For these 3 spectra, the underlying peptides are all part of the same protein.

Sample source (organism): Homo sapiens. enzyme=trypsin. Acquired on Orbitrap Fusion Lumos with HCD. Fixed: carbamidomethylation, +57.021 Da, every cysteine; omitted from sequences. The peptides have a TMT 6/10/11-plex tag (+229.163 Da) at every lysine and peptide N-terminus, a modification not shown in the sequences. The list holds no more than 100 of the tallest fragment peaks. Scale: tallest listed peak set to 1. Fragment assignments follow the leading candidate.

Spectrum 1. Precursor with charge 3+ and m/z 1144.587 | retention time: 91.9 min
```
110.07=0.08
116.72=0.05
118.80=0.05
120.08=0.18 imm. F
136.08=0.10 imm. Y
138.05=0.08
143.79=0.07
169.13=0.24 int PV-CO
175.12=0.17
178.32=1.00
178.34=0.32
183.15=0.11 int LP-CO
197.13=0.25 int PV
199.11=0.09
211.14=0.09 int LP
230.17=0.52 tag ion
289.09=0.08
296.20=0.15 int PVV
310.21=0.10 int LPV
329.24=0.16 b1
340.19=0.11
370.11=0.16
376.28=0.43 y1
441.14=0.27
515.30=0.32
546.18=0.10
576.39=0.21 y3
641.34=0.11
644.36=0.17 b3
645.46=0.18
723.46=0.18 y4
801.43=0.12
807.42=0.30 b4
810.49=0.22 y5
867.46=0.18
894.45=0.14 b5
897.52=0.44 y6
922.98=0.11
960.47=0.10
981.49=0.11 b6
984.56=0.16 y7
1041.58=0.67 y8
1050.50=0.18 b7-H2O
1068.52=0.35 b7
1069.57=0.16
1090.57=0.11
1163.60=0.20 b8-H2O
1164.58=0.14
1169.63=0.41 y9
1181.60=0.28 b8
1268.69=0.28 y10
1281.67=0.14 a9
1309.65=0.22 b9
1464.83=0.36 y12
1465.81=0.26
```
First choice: VWEYSSSIQNSDNDLPVVQGSSSFSLK, firm

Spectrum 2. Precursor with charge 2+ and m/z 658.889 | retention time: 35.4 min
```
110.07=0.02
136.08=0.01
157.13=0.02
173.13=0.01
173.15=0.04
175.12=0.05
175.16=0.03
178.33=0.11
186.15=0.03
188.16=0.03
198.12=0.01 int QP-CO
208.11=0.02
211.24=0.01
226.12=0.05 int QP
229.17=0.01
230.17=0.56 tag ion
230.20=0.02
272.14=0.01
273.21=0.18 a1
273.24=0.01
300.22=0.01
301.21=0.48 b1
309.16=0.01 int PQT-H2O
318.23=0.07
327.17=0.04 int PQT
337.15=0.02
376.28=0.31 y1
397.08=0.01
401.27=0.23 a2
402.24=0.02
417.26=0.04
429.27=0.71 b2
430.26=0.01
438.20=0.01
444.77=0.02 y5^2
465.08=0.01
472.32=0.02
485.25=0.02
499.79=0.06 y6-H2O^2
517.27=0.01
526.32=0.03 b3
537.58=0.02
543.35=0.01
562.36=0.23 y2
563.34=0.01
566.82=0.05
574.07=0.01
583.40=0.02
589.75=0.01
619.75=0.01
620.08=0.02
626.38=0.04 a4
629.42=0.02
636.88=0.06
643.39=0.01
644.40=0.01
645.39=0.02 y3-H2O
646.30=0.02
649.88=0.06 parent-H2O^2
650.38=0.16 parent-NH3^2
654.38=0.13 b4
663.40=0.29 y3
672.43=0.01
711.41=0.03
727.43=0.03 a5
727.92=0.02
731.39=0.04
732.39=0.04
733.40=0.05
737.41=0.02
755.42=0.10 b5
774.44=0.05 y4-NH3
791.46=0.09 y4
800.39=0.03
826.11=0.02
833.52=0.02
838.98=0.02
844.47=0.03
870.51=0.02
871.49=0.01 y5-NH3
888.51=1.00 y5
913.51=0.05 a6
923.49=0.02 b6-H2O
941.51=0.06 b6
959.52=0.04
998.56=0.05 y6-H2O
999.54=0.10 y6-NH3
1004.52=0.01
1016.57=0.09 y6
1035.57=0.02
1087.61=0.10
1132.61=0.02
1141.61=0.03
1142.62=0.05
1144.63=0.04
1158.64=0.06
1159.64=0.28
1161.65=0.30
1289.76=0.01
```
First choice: AQPQTWK, firm

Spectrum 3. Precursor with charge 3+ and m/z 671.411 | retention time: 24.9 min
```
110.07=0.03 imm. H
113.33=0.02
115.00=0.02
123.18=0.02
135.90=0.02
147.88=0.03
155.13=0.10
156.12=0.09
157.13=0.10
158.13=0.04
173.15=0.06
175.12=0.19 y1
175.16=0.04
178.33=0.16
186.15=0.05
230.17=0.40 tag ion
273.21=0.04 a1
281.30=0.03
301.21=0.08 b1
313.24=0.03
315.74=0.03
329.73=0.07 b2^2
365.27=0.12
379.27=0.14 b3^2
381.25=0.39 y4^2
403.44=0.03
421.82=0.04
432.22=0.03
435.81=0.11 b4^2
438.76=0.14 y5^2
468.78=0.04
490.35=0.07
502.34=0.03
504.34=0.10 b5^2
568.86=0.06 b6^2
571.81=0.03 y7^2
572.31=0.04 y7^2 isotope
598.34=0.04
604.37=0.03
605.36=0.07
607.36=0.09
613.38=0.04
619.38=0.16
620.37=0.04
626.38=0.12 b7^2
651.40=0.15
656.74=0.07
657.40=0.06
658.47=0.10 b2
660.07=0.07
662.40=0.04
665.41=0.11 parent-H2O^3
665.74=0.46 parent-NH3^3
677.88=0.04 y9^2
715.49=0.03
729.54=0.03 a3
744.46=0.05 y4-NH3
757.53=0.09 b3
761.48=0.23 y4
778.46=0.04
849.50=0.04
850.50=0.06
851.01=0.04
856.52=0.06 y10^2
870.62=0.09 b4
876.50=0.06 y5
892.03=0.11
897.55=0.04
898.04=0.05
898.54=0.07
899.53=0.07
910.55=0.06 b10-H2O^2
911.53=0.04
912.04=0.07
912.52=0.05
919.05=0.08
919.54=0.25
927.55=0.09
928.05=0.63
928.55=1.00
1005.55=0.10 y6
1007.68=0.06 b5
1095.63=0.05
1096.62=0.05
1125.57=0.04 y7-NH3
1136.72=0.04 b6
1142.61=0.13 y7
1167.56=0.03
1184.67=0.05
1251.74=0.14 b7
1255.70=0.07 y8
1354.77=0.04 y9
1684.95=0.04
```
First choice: AKVLHEDKQTR, firm

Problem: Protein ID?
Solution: Tripartite motif-containing protein 29 (TRIM29, Q14134).

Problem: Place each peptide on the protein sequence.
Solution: AKVLHEDKQTR (354-364), VWEYSSSIQNSDNDLPVVQGSSSFSLK (516-542), AQPQTWK (555-561).

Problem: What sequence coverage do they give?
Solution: The peptides cover 45 of the 588 residues, i.e. 8%.